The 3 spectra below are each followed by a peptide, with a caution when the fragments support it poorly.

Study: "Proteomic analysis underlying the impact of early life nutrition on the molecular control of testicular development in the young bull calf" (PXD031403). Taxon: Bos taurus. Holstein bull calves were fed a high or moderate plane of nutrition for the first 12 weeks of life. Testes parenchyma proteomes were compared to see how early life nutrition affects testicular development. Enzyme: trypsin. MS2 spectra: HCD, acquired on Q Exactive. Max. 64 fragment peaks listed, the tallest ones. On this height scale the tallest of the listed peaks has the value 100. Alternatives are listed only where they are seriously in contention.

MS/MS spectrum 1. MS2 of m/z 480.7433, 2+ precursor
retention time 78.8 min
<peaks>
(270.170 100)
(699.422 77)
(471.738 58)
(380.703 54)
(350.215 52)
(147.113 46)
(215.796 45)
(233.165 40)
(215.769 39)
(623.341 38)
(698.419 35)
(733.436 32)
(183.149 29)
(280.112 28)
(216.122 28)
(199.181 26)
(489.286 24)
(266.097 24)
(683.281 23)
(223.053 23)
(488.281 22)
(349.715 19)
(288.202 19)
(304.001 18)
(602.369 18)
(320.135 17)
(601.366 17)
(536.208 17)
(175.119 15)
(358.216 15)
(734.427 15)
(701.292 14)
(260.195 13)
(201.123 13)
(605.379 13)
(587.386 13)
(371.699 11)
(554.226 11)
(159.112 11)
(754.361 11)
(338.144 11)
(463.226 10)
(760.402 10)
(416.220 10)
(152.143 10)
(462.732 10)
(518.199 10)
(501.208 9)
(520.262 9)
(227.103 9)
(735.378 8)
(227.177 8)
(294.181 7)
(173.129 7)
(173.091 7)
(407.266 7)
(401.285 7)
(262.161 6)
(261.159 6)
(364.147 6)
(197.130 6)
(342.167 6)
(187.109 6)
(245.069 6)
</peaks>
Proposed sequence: EAHSEFLK (99%)
Source protein: Protein disulfide-isomerase A3 (PDIA3, P38657) | Position in protein: 166-173 | Measured neutral mass: 959.472 Da | Residues the ladder does not order: S4-E5
Identified fragments: y1+ at 147.113 | a2+ at 173.091 | y2+ at 260.195 | b3-H2O+ at 320.135 | b3+ at 338.144 | y6-H2O++ at 371.699 | y6++ at 380.703 | y3+ at 407.266 | y7++ at 416.220 | p-H2O++ at 471.738 | HSEF internal at 501.208 | b5-H2O+ at 536.208 | b5+ at 554.226 | y5+ at 623.341 | b6-H2O+ at 683.281 | b6+ at 701.292 | y6+ at 760.402

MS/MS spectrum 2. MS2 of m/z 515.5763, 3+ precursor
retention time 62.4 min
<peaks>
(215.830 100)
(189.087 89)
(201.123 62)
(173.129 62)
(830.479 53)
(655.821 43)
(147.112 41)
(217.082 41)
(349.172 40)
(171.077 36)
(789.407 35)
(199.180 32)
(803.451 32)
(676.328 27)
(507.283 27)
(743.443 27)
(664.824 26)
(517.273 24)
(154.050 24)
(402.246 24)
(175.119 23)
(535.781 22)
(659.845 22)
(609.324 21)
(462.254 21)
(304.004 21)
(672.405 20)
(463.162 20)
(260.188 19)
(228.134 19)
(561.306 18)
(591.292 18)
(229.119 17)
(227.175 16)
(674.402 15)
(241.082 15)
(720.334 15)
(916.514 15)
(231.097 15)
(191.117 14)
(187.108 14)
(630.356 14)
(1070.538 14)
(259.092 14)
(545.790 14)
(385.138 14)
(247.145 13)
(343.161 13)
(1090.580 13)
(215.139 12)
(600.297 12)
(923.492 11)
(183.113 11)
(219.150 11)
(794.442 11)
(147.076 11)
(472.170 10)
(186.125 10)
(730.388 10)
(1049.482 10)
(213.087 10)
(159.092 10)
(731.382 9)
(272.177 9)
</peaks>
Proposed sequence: SEEEFEK[+57.0215]FISDK (90%)
Source protein: Protein disulfide-isomerase A3 (PDIA3, P38657) | Position in protein: 141-152 | Measured neutral mass: 1543.707 Da | Residues the ladder does not order: S1-E2, S10-D11
Identified fragments: y1+ at 147.112 | a2+ at 189.087 | b2+ at 217.082 | y3+ at 349.172 | y4+ at 462.254 | y8++ at 535.781 | y9-H2O++ at 591.292 | y9++ at 600.297 | y5+ at 609.324 | y10-H2O++ at 655.821 | y10++ at 664.824 | y11-H2O++ at 720.334 | y6+ at 794.442 | y7+ at 923.492 | y8+ at 1070.538

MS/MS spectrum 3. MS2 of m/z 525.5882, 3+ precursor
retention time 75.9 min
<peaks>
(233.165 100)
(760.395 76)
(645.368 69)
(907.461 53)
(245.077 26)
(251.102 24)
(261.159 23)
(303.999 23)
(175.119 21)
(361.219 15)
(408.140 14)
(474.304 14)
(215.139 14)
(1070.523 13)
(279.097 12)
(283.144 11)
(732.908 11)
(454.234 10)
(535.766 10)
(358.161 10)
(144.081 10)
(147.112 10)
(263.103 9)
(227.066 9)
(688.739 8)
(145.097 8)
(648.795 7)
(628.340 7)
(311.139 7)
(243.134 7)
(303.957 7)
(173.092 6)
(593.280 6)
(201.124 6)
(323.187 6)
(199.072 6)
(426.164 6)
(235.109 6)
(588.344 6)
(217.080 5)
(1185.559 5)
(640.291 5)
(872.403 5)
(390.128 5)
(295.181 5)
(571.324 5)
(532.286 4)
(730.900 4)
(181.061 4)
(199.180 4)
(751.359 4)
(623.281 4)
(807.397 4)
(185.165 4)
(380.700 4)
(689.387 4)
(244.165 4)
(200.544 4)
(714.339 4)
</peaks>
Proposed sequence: FLEDYFDGNLK[+58.0055]R (75%) / none of these (25%)
Measured neutral mass: 1573.743 Da
Identified fragments: y1+ at 175.119 | LE-CO internal at 215.139 | ED-CO internal at 217.080 | ED-H2O internal at 227.066 | a2+ at 233.165 | FD-CO internal at 235.109 | LE internal at 243.134 | ED internal at 245.077 | DY-CO internal at 251.102 | b2+ at 261.159 | FD internal at 263.103 | DY internal at 279.097 | YF-CO internal at 283.144 | YF internal at 311.139 | y5++ at 323.187 | LED internal at 358.161 | y2+ at 361.219 | y6++ at 380.700 | EDY-H2O internal at 390.128 | EDY internal at 408.140 | DYF internal at 426.164 | y7++ at 454.234 | y3+ at 474.304 | y8++ at 535.766 | y4-NH3+ at 571.324 | y4+ at 588.344 | y9++ at 593.280 | y5-NH3+ at 628.340 | y5+ at 645.368 | y10-H2O++ at 648.795 | y11++ at 714.339 | y6+ at 760.395 | y7+ at 907.461 | y8+ at 1070.523 | y9+ at 1185.559